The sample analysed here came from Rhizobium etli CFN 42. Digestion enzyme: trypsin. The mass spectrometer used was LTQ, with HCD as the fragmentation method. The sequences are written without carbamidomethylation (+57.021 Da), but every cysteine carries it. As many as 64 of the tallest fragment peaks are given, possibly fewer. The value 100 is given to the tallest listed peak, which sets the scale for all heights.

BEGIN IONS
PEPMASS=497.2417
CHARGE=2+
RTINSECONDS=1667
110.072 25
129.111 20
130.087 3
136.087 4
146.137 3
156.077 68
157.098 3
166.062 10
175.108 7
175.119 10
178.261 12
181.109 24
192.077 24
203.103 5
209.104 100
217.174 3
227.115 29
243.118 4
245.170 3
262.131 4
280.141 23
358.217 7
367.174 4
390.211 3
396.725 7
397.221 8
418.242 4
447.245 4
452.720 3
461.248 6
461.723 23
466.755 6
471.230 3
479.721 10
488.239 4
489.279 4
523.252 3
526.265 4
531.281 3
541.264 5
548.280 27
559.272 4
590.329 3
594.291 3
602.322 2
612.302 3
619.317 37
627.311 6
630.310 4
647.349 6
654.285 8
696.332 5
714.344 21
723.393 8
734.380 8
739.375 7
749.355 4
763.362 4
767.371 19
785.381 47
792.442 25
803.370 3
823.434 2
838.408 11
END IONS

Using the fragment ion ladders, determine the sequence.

For precursor m/z 497.2417 and charge 2+: neutral mass 992.469 Da.

Take water plus a proton (19.018) as the start and read the y series from the C-terminus:
y1 156.077: +137.059 = H
y2 227.115: +71.038 = A
y4 397.221: +170.106 = a mass that would fit A + V, or G + L/I
y5 526.265: +129.044 = E
y6 627.311: +101.046 = T
y7 714.344: +87.033 = S
y8 785.381: +71.037 = A
Remainder from the last y ion to MH+: 208.10 = a mass that would fit A + H

With a proton (1.007) as the starting point, the b ladder from the N-terminus reads:
b2 209.104: +208.097 = a mass that would fit A + H
b3 280.141: +71.037 = A
b4 367.174: +87.033 = S
b? 654.285: +287.111 = a mass that would fit T + W
b? 767.371: +113.086 = L/I
b? 838.408: +71.037 = A
End of the b ladder to MH+ - H2O: 137.06 = H

Between the cleavages of b 654.285 and y 397.221, by the precursor mass: 57.02 = G

Putting the steps together: [208.097]ASTEGLAH. This is not a full sequence. Mass does not tell L from I, so L stands for either.

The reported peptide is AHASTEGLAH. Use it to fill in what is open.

208.097 = AH (calculated 208.096)
Calculated mass 992.468 Da; observed 992.469 Da.

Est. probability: 0.99
Explained peaks:
  209.104 b(2)
  156.077 y(1)
  785.381 y(8)
  227.115 y(2)
  110.072 immonium H
  181.109 a(2)
  280.141 b(3)
  461.723 y(9)(2+)
  714.344 y(7)
  767.371 b(8)
  838.408 b(9)
  397.221 y(4)
  654.285 b(7)
  739.375 a(8)
  627.311 y(6)
  696.332 y(7)-H2O
  488.239 prec-H2O(2+)
  749.355 b(8)-H2O
  367.174 b(4)
  526.265 y(5)
  262.131 b(3)-H2O
  452.720 y(9)-H2O(2+)